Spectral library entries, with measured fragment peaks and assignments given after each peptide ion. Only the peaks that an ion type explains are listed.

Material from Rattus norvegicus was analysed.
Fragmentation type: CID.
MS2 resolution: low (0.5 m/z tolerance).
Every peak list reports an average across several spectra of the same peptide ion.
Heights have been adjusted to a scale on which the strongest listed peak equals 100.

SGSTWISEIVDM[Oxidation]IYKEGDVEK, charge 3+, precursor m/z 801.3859
145.10=2[b2] 147.13=2[y1] 159.10=1[imm(W)] 232.13=3[b3] 276.17=5[y2] 315.17=13[b4-H2O] 333.13=2[b4] 357.17=3[y3-H2O]
375.27=7[y3] 473.23=4[y4-NH3] 491.27=6[a5] 501.23=14[b5-H2O] 547.27=5[y5] 632.27=6[b6] 676.40=5[y6] 721.33=9[y12++]
777.97=15[y13++] 842.43=20[y14++] 885.93=100[y15++] 942.47=96[y16++] 967.53=9[y8] 1035.50=53[y17++]
Estimated probability: 0.99

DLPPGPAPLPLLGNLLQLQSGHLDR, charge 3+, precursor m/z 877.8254
201.13=3[a2] 229.13=4[b2] 326.20=3[b3] 403.27=3[y3] 527.30=4[y9++] 540.30=5[y4] 583.83=6[y10++] 597.33=8[y5]
619.37=40[b13++] 684.37=15[y6] 812.43=20[y7] 840.53=14[b9-H2O] 887.53=8[y16++] 925.53=23[y8] 992.60=13[y18++] 1036.57=6[y9-NH3]
1053.60=25[y9] 1076.67=20[y20++] 1105.17=10[y21++] 1115.17=10[b22++] 1153.70=100[y22++] 1166.63=16[y10] 1202.23=14[y23++] 1450.83=6[y13]
Estimated probability: 0.99

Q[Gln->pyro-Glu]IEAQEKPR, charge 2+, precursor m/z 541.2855
175.13=17[y1] 197.13=37[a2] 225.13=35[b2] 255.17=10[y2-NH3] 272.20=77[y2] 320.20=10[y5-H2O++] 326.20=14[a3] 329.17=19[y5++]
354.20=74[b3] 364.73=44[y6++] 383.27=6[y3-NH3] 400.30=64[y3] 407.27=6[b4-H2O] 425.23=38[b4] 429.27=20[y7++] 511.30=16[y4-H2O]
529.33=100[y4] 532.30=17[parent-H2O++] 553.27=11[b5] 640.37=41[y5-NH3] 657.40=94[y5] 682.33=11[b6] 711.40=17[y6-NH3] 728.43=97[y6]
857.47=36[y7]
Estimated probability: 0.99